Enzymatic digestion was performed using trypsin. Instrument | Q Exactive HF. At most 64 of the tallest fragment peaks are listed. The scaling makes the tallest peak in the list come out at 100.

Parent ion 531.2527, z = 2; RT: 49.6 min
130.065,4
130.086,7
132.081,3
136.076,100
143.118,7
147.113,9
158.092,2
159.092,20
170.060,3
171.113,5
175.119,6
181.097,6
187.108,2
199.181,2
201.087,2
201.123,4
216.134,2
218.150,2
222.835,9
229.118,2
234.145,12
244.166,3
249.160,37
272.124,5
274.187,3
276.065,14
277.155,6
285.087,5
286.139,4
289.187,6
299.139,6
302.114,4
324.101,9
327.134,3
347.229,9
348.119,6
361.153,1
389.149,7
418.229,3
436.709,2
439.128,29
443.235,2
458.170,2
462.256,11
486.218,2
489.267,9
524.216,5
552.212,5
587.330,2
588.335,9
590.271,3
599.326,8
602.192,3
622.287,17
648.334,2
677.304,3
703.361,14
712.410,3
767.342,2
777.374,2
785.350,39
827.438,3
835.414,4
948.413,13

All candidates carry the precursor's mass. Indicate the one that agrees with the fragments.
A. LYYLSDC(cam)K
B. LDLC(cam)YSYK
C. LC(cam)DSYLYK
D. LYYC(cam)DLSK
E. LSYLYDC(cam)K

D. In terms of matched b and y ions, the counts are 5 for A, 3 for B, 3 for C, 8 for D and 3 for E.

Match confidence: 99%
Annotation: [(136.08, "imm. Y"), (785.35, "y6"), (249.16, "a2"), (439.13, "internal YC(cam)D"), (622.29, "y5"), (276.07, "internal C(cam)D"), (948.41, "y7"), (234.15, "y2"), (462.26, "y4"), (347.23, "y3"), (147.11, "y1"), (324.10, "internal YC(cam)"), (389.15, "internal C(cam)DL"), (130.09, "y1-NH3"), (299.14, "internal YY-CO"), (277.16, "b2"), (552.21, "internal YC(cam)DL"), (201.12, "internal LS"), (602.19, "internal YYC(cam)D"), (327.13, "internal YY"), (216.13, "y2-H2O"), (229.12, "internal DL"), (767.34, "y6-H2O")]